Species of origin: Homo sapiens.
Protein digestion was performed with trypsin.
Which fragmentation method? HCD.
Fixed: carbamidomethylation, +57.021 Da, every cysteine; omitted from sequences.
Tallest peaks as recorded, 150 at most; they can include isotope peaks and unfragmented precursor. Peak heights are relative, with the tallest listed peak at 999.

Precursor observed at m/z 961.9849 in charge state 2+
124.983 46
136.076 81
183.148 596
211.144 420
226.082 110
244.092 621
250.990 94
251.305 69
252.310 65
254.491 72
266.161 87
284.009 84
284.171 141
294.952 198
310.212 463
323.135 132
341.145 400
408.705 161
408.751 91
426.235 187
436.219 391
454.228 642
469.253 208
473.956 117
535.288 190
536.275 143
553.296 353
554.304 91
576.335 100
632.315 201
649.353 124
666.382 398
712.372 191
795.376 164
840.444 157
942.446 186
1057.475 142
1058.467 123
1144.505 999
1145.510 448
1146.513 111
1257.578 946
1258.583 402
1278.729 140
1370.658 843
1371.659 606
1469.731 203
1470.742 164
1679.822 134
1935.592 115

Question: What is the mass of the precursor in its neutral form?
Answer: The expression (m/z − 1.00728) × 2 evaluates to 1921.955 Da.

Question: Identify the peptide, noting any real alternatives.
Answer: ENPIVLLSDFYYGQHK
How sure: 99%

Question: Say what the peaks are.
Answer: {"1144.51": "y(9)", "1257.58": "y(10)", "1370.66": "y(11)", "454.23": "b(4)", "244.09": "b(2)", "1371.66": "y(11) isotope", "183.15": "int. PI-CO", "310.21": "int. PIV", "1145.51": "y(9) isotope", "211.14": "int. PI", "1258.58": "y(10) isotope", "341.15": "b(3)", "666.38": "b(6)", "436.22": "b(4)-H2O", "553.30": "b(5)", "469.25": "y(4)", "1469.73": "y(12)", "632.32": "y(5)", "535.29": "b(5)-H2O", "426.24": "a(4)", "942.45": "y(7)", "1470.74": "y(12) isotope", "795.38": "y(6)", "840.44": "y(14)++", "536.28": "b(5)-NH3", "1057.48": "y(8)", "284.17": "y(2)", "323.14": "b(3)-H2O", "649.35": "b(6)-NH3", "1146.51": "y(9) 2nd isotope", "226.08": "b(2)-H2O", "554.30": "b(5) isotope", "266.16": "y(2)-H2O", "136.08": "imm. Y"}